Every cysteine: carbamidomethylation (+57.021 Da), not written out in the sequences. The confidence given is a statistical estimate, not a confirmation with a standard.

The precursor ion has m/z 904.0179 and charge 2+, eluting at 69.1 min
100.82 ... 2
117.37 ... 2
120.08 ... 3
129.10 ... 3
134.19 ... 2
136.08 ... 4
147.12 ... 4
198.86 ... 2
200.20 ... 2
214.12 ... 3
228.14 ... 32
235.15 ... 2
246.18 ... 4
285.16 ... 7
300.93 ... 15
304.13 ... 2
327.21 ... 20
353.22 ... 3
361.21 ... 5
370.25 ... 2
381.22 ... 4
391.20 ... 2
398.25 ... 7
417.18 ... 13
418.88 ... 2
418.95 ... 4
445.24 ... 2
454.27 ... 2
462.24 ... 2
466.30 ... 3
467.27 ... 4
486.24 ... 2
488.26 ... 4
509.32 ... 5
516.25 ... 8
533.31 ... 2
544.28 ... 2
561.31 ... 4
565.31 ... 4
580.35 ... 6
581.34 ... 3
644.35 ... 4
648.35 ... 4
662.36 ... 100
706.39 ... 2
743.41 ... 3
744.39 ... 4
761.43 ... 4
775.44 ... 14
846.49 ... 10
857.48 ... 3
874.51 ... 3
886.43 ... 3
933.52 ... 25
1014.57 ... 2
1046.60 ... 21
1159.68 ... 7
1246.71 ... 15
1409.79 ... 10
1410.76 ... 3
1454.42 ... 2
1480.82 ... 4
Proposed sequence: LNVAYSLLSAIPGFDVK
Confidence: near certain, 99%
Alternative assignments: n/a
Monoisotopic mass: 1805.9927 Da; Mass error: +15.8 ppm; Matched intensity: 84%; Cleavages seen: 14 of 16; Protein match: Aminotransferase (RAK27_17660, A0AAW9K716); Protein positions: 302-318; Species: Carnobacterium maltaromaticum; Order not fixed by the main ion series: L1-N2, G13-F14
Ions assigned: [(120.08, "imm(F)"), (129.10, "y1-H2O"), (136.08, "imm(Y)"), (147.12, "y1"), (214.12, "int NV"), (228.14, "b2"), (246.18, "y2"), (285.16, "int NVA"), (327.21, "b3"), (361.21, "y3"), (370.25, "a4"), (381.22, "b4-NH3"), (398.25, "b4"), (417.18, "int PGFD"), (467.27, "y9^2"), (516.25, "int PGFDV"), (533.31, "a5"), (544.28, "b5-NH3"), (561.31, "b5"), (565.31, "y5"), (580.35, "y11^2"), (644.35, "y6-H2O"), (648.35, "b6"), (662.36, "y6"), (743.41, "b7-H2O"), (744.39, "b7-NH3"), (761.43, "b7"), (775.44, "y7"), (846.49, "y8"), (857.48, "b8-NH3"), (874.51, "b8"), (933.52, "y9"), (1014.57, "b10-H2O"), (1046.60, "y10"), (1159.68, "y11"), (1246.71, "y12"), (1409.79, "y13"), (1480.82, "y14")]

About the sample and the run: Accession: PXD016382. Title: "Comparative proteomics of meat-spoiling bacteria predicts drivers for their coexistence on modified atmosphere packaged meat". Sample details: material: bacterial cells; medium: meat simulation medium; time: exponential growth phase. Peptides were generated by digestion with trypsin. Spectra from Q Exactive HF-X, fragmentation method HCD.